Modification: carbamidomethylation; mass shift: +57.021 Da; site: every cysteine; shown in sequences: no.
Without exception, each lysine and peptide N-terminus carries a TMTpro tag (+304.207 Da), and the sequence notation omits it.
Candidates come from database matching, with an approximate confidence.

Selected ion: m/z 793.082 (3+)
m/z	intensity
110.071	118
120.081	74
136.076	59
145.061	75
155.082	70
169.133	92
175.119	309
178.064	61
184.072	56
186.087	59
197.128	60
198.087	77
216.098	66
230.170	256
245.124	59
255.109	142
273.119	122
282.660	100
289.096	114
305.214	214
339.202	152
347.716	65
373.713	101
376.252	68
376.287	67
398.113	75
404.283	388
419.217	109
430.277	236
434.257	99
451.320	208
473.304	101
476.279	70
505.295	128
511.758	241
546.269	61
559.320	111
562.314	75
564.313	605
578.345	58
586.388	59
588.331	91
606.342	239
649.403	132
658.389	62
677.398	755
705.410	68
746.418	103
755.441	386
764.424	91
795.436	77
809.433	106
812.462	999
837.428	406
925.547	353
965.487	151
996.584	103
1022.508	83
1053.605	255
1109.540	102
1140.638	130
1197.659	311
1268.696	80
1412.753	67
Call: VCLCQGSAGSGAIGPVEAAIR [0.99]
PTMs: only the fixed ones | Elemental formula: C93[13C]7H170N28[15N]2O32S2 | Matched intensity: 73% | Cleavages seen: 18 of 20 | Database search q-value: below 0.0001 | Protein match: BolA-like protein 1 (BOLA1, Q9Y3E2) | Location: 17-37 | Observed mass: 2376.224 Da
Ions assigned:
| m/z | ion |
|---|---|
| 145.061 | GS internal |
| 155.082 | GP internal |
| 169.133 | PV-CO internal |
| 175.119 | y1 |
| 186.087 | QG internal |
| 197.128 | PV internal |
| 198.087 | GSA-H2O internal |
| 216.098 | GSA internal |
| 255.109 | QGS-H2O internal |
| 273.119 | QGS internal |
| 289.096 | CQ internal |
| 305.214 | whole tag |
| 339.202 | AIGP internal |
| 376.287 | a1 |
| 404.283 | b1 |
| 430.277 | y4 |
| 559.320 | y5 |
| 562.314 | y12-NH3++ |
| 564.313 | b2 |
| 649.403 | a3 |
| 658.389 | y6 |
| 677.398 | b3 |
| 755.441 | y7 |
| 795.436 | y8-NH3 |
| 809.433 | a4 |
| 812.462 | y8 |
| 837.428 | b4 |
| 925.547 | y9 |
| 965.487 | b5 |
| 996.584 | y10 |
| 1022.508 | b6 |
| 1053.605 | y11 |
| 1109.540 | b7 |
| 1140.638 | y12 |
| 1197.659 | y13 |
| 1268.696 | y14 |
| 1412.753 | y16 |

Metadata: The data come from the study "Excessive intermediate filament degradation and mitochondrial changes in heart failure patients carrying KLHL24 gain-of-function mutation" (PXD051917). Sample organism: Homo sapiens. Digestion: trypsin. The mass spectrometer used was Orbitrap Exploris 480, with HCD as the fragmentation method.